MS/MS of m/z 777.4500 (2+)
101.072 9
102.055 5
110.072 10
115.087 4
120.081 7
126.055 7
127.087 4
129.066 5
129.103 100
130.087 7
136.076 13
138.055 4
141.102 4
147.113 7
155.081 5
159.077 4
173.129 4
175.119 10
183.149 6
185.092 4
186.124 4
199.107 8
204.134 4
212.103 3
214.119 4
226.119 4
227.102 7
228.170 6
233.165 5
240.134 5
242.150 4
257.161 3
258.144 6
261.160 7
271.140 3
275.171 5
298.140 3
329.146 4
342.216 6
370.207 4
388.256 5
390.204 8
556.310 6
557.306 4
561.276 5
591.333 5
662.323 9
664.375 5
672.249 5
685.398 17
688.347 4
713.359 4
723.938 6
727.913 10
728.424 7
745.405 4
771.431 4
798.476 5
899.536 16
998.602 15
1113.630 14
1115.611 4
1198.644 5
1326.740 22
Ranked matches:
1. VKGGVDVTLPRVEGK: 0.90
Formula: C68H120N20O21
Mass error: -5.3 ppm
Cleavages seen: 10 of 14
Source protein: Neuroblast differentiation-associated protein AHNAK (AHNAK, Q09666)
Residues: 583-597
Taxon: Homo sapiens
Measured neutral mass: 1552.885 Da
Residues whose order the peaks leave open: P10-E13
Fragment annotation:
101.072 9 unknown
102.055 5 immonium E
110.072 10 unknown
115.087 4 unknown
120.081 7 unknown
126.055 7 unknown
127.087 4 unknown
129.066 5 unknown
129.103 100 y1-H2O
130.087 7 y1-NH3
136.076 13 unknown
138.055 4 unknown
141.102 4 unknown
147.113 7 y1
155.081 5 unknown
159.077 4 unknown
173.129 4 unknown
175.119 10 unknown
183.149 6 unknown
185.092 4 unknown
186.124 4 y2-H2O
199.107 8 unknown
204.134 4 y2
212.103 3 unknown
214.119 4 int(GGV)
226.119 4 unknown
227.102 7 unknown
228.170 6 b2
233.165 5 unknown
240.134 5 unknown
242.150 4 unknown
257.161 3 unknown
258.144 6 unknown
261.160 7 unknown
271.140 3 unknown
275.171 5 unknown
298.140 3 unknown
329.146 4 int(GGVD)
342.216 6 b4
370.207 4 b8-NH3++
388.256 5 unknown
390.204 8 unknown
556.310 6 b6
557.306 4 unknown
561.276 5 unknown
591.333 5 unknown
662.323 9 unknown
664.375 5 unknown
672.249 5 unknown
685.398 17 y6
688.347 4 unknown
713.359 4 unknown
723.938 6 unknown
727.913 10 y14++
728.424 7 unknown
745.405 4 unknown
771.431 4 unknown
798.476 5 y7
899.536 16 y8
998.602 15 y9
1113.630 14 y10
1115.611 4 unknown
1198.644 5 unknown
1326.740 22 y13

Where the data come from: The analysed material came from Homo sapiens. Conditions of this sample: material: peripheral blood mononuclear cells; treatment: inflammatory stimulation plus dexamethasone; extract: nuclear proteins; method: Q Exactive LC-MS/MS. Enzyme: trypsin. Fragmentation was carried out by HCD.